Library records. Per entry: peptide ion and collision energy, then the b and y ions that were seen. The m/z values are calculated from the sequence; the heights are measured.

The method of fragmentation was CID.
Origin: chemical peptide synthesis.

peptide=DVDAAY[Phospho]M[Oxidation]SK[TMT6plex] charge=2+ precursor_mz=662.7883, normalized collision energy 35
215.103, 6 b2 / 330.130, 23 b3 / 376.276, 41 y1 / 401.167, 26 b4 / 427.190, 9 y4^2 / 462.709, 12 y5^2
463.308, 58 y2 / 472.204, 36 b5 / 498.227, 41 y6^2 / 555.741, 79 y7^2 / 605.275, 10 y8^2 / 610.343, 66 y3
715.233, 25 b6 / 853.373, 100 y4 / 862.269, 21 b7 / 924.410, 69 y5 / 949.301, 16 b8 / 995.447, 12 y6
1110.474, 5 y7

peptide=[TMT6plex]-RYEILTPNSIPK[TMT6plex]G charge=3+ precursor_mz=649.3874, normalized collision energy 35
265.679, 4 y3^2 / 339.692, 4 b3^2 / 365.737, 1 y5^2 / 386.271, 3 b1 / 396.234, 2 b4^2 / 433.297, 4 y2
452.776, 6 b5^2 / 471.285, 7 y7^2 / 503.300, 16 b6^2 / 521.808, 2 y8^2 / 530.350, 100 y3 / 549.335, 1 b2
551.827, 2 b7^2 / 578.350, 2 y9^2 / 608.848, 17 b8^2 / 634.892, 10 y10^2 / 652.364, 13 b9^2 / 678.377, 2 b3
708.906, 44 b10^2 / 730.466, 6 y5 / 791.461, 2 b4 / 844.509, 3 y6 / 904.545, 5 b5 / 941.562, 10 y7
1005.593, 14 b6 / 1303.721, 2 b9 / 1416.805, 2 b10

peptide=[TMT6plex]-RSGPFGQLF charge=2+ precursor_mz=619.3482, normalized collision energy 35
279.170, 3 y2 / 386.271, 2 b1 / 387.727, 3 b5^2 / 407.229, 3 y3 / 416.237, 5 b6^2 / 473.303, 2 b2
480.267, 57 b7^2 / 530.325, 2 b3 / 536.809, 100 b8^2 / 708.372, 1 y6 / 765.393, 1 y7 / 774.446, 2 b5
831.467, 4 b6 / 959.526, 10 b7 / 1072.610, 2 b8

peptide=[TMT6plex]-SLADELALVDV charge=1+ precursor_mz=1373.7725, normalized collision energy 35
430.286, 2 b2 / 501.323, 2 b3 / 616.350, 24 b4 / 745.393, 17 b5 / 858.477, 27 b6 / 929.514, 58 b7
1042.598, 89 b8 / 1141.667, 100 b9 / 1256.694, 59 b10

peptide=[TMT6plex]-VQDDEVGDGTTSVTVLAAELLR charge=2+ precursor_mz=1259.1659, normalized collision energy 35
457.297, 5 b2 / 530.330, 3 y4 / 572.324, 24 b3 / 601.367, 4 y5 / 672.404, 7 y6 / 687.351, 33 b4
773.428, 1 y15^2 / 785.488, 13 y7 / 801.938, 5 y16^2 / 816.394, 24 b5 / 884.556, 5 y8 / 915.462, 17 b6
972.484, 5 b7 / 973.507, 3 y19^2 / 985.604, 9 y9 / 1031.021, 3 y20^2 / 1084.672, 5 y10 / 1087.510, 100 b8
1095.050, 2 y21^2 / 1144.532, 6 b9 / 1171.704, 8 y11 / 1272.752, 3 y12 / 1346.627, 4 b11 / 1373.800, 2 y13
1430.821, 95 y14 / 1433.659, 6 b12 / 1532.728, 4 b13 / 1545.848, 8 y15 / 1602.870, 41 y16 / 1633.775, 4 b14
1701.938, 12 y17 / 1732.844, 5 b15 / 1830.981, 33 y18 / 1845.928, 3 b16 / 1916.965, 3 b17 / 1946.008, 14 y19

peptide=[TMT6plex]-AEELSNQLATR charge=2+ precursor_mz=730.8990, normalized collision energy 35
276.167, 5 y2 / 301.207, 30 b1 / 347.204, 11 y3 / 430.250, 68 b2 / 460.288, 12 y4 / 559.292, 100 b3
588.346, 12 y5 / 672.377, 72 b4 / 702.389, 21 y6 / 759.409, 29 b5 / 789.421, 55 y7 / 873.452, 22 b6
902.505, 81 y8 / 1001.510, 55 b7 / 1031.548, 66 y9 / 1114.594, 40 b8 / 1160.591, 48 y10 / 1185.631, 34 b9
1286.679, 30 b10

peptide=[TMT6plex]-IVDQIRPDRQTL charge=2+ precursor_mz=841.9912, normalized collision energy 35
343.254, 3 b1 / 442.323, 3 b2 / 443.249, 2 y7^2 / 499.791, 1 y8^2 / 517.309, 15 y4 / 526.327, 1 b7^2
557.350, 20 b3 / 563.820, 11 y9^2 / 583.840, 6 b8^2 / 621.333, 2 y10^2 / 632.336, 2 y5 / 661.891, 3 b9^2
670.868, 2 y11^2 / 685.408, 4 b4 / 725.920, 3 b10^2 / 729.389, 100 y6 / 776.444, 37 b11^2 / 798.492, 15 b5
885.490, 1 y7 / 954.593, 4 b6 / 1126.633, 7 y9 / 1166.673, 19 b8 / 1241.660, 2 y10

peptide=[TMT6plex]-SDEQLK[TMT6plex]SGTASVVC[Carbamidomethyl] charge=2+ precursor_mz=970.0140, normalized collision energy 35
317.202, 2 b1 / 432.229, 18 b2 / 561.272, 6 b3 / 623.856, 5 b7^2 / 652.367, 5 b8^2 / 689.330, 11 b4
689.882, 4 y11^2 / 693.324, 2 y7 / 702.890, 19 b9^2 / 738.409, 29 b10^2 / 780.356, 1 y8 / 781.925, 76 b11^2
802.414, 6 b5 / 831.459, 100 b12^2 / 1137.614, 3 y9 / 1159.672, 6 b6 / 1246.704, 3 b7 / 1250.698, 2 y10
1303.726, 1 b8 / 1475.811, 1 b10 / 1507.799, 3 y12

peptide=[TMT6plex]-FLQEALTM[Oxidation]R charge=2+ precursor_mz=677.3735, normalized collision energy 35
490.323, 50 b2 / 607.323, 50 y5 / 747.424, 100 b4 / 931.545, 50 b6 / 977.508, 50 y8